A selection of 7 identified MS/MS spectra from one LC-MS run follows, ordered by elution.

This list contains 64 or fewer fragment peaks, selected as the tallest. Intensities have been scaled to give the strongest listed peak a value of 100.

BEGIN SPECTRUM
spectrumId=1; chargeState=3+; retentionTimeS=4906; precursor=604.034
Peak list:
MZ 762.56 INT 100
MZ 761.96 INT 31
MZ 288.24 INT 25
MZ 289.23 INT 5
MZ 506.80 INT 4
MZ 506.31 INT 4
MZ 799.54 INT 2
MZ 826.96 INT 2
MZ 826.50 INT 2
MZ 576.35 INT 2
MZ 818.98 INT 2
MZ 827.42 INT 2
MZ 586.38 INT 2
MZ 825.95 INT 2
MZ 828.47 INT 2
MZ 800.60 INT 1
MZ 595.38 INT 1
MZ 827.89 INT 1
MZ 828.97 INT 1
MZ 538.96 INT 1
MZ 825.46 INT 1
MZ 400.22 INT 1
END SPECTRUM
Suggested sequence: [+304.2071]-GPALRPDVALLDIR
Match confidence: 90%
Not ruled out: none found
Assignments: 288.24 y2 | 761.96 b12^2+

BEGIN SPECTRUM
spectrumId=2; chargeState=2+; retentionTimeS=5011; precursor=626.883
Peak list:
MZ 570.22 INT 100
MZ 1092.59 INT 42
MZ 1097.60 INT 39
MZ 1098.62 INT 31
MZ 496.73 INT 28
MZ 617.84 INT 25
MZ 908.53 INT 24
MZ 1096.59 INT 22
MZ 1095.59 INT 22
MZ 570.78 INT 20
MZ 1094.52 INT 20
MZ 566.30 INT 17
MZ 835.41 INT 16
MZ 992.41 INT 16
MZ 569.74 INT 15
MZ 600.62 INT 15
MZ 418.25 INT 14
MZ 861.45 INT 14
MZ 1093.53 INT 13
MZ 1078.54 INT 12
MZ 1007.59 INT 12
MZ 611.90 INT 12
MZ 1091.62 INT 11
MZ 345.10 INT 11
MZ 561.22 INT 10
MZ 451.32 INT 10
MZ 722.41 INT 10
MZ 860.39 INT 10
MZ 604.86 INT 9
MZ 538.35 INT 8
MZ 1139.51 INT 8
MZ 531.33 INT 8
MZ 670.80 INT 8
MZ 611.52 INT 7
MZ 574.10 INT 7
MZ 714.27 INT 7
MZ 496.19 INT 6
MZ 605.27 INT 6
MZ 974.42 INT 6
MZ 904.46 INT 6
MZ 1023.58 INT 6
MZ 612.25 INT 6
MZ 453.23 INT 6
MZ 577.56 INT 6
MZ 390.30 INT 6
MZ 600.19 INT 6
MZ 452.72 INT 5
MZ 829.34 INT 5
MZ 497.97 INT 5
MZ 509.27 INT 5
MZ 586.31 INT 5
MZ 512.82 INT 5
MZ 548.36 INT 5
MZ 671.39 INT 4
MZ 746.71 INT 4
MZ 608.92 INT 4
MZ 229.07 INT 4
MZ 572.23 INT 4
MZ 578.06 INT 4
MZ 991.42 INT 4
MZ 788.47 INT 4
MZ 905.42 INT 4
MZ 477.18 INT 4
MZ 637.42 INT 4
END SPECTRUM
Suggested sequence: [+304.2071]-LLTFEVAR
Match confidence: 90%
Not ruled out: none found
Assignments: 229.07 y2-NH3 | 345.10 y3 | 390.30 a1 | 418.25 b1 | 531.33 b2 | 617.84 parent-H2O^2+ | 722.41 y6 | 835.41 y7 | 908.53 b5 | 1007.59 b6 | 1078.54 b7

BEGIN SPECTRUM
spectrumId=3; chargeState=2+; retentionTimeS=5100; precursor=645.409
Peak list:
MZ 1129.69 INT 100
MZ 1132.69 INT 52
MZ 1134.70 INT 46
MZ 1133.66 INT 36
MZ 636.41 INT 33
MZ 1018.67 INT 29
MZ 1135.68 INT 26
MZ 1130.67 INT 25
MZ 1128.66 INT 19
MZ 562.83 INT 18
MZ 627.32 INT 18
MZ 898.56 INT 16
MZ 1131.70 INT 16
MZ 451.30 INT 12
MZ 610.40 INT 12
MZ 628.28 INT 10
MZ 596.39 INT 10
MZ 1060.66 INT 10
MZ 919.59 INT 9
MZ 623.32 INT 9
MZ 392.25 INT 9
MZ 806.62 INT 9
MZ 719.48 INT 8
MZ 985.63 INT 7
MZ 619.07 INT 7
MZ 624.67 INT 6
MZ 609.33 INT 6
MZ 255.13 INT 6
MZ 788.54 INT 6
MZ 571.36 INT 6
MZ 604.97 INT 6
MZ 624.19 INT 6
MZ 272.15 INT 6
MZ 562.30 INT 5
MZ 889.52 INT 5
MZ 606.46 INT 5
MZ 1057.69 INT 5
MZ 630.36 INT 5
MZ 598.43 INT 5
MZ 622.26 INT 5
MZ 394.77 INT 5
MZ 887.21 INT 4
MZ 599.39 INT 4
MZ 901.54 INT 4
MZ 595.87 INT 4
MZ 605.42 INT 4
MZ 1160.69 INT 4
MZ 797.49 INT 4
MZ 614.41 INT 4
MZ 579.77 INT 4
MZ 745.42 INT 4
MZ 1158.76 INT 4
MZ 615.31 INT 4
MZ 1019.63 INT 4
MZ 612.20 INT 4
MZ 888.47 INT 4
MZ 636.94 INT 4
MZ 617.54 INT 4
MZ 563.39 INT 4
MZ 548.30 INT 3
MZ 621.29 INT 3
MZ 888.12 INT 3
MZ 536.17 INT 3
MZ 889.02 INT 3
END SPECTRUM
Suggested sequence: [+304.2071]-STLLSLVPR
Match confidence: 99%
Not ruled out: none found
Assignments: 255.13 y2-NH3 | 272.15 y2 | 392.25 b1 | 571.36 y5 | 606.46 b3 | 636.41 parent-H2O^2+ | 719.48 b4 | 788.54 b5-H2O | 797.49 y7 | 806.62 b5 | 898.56 y8 | 901.54 b6-H2O | 919.59 b6 | 1018.67 b7 | 1019.63 b7 isotope

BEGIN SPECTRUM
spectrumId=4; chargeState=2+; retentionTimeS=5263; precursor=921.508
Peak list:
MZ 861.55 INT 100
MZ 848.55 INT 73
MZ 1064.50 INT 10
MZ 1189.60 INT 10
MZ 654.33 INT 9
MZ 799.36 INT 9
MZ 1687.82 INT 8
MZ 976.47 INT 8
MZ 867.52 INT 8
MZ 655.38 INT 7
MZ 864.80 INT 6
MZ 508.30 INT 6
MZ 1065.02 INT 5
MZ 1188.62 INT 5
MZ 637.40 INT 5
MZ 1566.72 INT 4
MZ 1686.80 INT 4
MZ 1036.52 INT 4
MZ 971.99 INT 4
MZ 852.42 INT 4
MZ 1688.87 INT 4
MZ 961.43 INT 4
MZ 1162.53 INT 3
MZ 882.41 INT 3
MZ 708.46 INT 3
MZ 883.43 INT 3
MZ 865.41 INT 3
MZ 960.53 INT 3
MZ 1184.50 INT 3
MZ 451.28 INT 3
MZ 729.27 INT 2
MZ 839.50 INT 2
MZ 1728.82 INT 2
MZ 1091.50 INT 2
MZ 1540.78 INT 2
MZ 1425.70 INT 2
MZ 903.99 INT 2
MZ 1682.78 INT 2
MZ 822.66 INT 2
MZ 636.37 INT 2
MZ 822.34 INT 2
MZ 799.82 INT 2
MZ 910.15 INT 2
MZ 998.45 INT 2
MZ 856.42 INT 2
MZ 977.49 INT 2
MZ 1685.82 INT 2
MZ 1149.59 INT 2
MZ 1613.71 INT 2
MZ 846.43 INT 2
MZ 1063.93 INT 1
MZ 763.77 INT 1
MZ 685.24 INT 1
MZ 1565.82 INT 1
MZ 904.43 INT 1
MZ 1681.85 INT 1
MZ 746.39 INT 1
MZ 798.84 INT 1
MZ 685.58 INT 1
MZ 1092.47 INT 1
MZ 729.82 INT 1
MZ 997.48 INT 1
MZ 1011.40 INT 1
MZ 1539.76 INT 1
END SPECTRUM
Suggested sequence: [+304.2071]-LQLWDVEPPGVER
Match confidence: 90%
Not ruled out: none found
Assignments: 637.40 y6-NH3 | 654.33 y6 | 865.41 y8-NH3 | 882.41 y8 | 960.53 b5 | 1188.62 b7

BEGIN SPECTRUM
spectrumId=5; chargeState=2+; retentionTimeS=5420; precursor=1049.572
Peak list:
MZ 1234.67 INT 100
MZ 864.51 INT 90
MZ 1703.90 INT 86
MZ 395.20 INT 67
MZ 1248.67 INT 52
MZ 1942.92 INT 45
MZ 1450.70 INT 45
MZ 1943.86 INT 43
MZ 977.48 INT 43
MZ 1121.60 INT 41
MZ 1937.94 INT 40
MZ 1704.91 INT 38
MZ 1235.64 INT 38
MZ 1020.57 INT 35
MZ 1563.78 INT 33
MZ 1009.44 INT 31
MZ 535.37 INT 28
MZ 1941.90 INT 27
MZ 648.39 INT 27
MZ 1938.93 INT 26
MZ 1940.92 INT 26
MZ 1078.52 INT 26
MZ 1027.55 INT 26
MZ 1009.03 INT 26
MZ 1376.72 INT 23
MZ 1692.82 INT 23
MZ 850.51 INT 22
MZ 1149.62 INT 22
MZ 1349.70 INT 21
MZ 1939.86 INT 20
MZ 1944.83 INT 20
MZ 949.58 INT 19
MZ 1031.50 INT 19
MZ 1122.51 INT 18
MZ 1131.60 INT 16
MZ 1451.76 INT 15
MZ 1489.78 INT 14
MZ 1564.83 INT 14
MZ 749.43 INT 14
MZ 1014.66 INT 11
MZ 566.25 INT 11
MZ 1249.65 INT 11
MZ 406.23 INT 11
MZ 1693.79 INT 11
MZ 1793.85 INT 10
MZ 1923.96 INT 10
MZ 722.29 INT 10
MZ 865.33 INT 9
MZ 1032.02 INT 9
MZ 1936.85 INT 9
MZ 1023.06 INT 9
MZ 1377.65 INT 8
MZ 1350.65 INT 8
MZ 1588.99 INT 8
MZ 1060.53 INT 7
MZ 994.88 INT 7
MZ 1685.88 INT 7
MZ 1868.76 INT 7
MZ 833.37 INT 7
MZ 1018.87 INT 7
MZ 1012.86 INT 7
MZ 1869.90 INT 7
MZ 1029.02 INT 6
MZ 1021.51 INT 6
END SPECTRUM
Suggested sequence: [+304.2071]-TELTDLTAVQLVDGYR
Match confidence: 99%
Not ruled out: none found
Assignments: 395.20 y3 | 406.23 b1 | 535.37 b2 | 648.39 b3 | 722.29 y6 | 749.43 b4 | 833.37 y7-NH3 | 850.51 y7 | 864.51 b5 | 865.33 b5 isotope | 949.58 y8 or a6 | 977.48 b6 | 1020.57 y9 | 1021.51 y9 isotope | 1060.53 b7-H2O | 1078.52 b7 | 1121.60 y10 | 1122.51 y10 isotope | 1131.60 b8-H2O | 1149.62 b8 | 1234.67 y11 | 1235.64 y11 isotope | 1248.67 b9 | 1249.65 b9 isotope | 1349.70 y12 | 1350.65 y12 isotope | 1376.72 b10 | 1377.65 b10 isotope | 1450.70 y13 | 1451.76 y13 isotope | 1489.78 b11 | 1563.78 y14 | 1564.83 y14 isotope | 1588.99 b12 | 1685.88 b13-H2O | 1692.82 y15 | 1693.79 y15 isotope | 1703.90 b13 | 1704.91 b13 isotope | 1923.96 b15

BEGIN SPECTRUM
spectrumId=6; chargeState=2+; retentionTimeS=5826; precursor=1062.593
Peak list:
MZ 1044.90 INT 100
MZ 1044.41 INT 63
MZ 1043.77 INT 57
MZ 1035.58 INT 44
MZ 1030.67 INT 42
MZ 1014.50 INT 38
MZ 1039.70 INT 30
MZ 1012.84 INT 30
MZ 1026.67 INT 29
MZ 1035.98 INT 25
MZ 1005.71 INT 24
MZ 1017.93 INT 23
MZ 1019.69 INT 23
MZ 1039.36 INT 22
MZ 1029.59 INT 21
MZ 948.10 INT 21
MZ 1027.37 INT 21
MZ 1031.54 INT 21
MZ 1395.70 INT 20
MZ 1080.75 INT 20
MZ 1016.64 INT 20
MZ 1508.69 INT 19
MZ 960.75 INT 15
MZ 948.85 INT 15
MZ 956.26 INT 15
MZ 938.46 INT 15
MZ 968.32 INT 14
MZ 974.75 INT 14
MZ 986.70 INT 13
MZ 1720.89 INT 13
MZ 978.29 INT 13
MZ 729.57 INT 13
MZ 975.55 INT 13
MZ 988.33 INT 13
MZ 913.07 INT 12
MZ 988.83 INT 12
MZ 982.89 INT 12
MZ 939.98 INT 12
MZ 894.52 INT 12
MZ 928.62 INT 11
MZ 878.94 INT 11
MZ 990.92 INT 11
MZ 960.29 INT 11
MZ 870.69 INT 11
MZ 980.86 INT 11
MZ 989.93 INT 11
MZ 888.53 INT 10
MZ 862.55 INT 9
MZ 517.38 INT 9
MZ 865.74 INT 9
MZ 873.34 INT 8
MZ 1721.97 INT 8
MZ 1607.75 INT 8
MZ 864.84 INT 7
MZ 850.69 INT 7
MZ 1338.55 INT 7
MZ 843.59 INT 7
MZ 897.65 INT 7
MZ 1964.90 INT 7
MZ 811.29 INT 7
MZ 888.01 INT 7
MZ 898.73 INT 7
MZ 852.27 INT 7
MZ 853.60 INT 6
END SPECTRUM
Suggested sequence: [+304.2071]-VLVIGSGFIGC[+57.0215]EVAATAR
Match confidence: 90%
Not ruled out: none found
Assignments: 517.38 b2 | 729.57 b4 | 873.34 b6 | 1029.59 y10-H2O | 1338.55 y13 | 1395.70 y14 | 1508.69 y15 | 1607.75 y16 | 1720.89 y17 | 1721.97 y17 isotope

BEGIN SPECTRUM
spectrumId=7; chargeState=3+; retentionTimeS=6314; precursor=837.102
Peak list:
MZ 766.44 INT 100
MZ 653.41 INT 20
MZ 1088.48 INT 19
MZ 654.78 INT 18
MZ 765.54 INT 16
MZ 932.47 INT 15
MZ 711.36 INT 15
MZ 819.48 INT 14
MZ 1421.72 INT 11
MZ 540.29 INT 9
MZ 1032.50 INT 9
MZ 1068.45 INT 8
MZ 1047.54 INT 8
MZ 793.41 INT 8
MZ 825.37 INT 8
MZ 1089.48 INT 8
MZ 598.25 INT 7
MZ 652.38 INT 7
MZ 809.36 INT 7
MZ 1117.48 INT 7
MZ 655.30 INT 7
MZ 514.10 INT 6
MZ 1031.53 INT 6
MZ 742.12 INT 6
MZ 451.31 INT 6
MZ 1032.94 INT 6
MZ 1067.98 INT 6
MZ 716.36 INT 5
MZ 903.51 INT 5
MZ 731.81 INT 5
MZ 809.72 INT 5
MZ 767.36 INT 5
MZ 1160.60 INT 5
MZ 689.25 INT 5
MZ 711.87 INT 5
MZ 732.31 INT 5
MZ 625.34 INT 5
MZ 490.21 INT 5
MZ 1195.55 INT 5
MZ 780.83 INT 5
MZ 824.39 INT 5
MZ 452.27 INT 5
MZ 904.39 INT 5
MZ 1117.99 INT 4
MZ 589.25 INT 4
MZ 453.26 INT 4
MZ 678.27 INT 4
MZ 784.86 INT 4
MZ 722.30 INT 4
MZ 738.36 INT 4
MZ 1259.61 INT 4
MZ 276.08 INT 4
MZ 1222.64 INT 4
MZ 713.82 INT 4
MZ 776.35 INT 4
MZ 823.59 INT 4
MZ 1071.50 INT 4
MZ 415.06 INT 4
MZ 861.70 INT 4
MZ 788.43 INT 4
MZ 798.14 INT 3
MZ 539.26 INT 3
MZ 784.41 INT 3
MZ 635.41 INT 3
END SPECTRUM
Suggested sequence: [+304.2071]-MGPFELTDLIGQDVNEAVTR
Match confidence: 90%
Not ruled out: none found
Assignments: 276.08 y2 | 654.78 b9^2+ | 689.25 y6 | 711.36 b10^2+ | 765.54 y14^2+ | 788.43 y7 | 903.51 y8 | 1031.53 y9 | 1032.50 b16^2+ | 1068.45 b17^2+ | 1088.48 y10 | 1089.48 y10 isotope | 1195.55 b8 | 1421.72 b10

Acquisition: The biological source of the sample is Streptomyces formicae. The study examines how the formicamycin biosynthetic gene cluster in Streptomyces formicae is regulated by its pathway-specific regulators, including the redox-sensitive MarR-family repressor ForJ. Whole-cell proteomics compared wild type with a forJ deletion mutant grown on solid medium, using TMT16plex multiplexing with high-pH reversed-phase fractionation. Recorded for this sample: material: whole-cell biomass; medium: SFM agar; time: 5 days growth. Proteins were subjected to digestion with trypsin. The instrument was Orbitrap Eclipse, and the fragmentation method was CID. Fragment masses are of low resolution, good to about 0.5 m/z.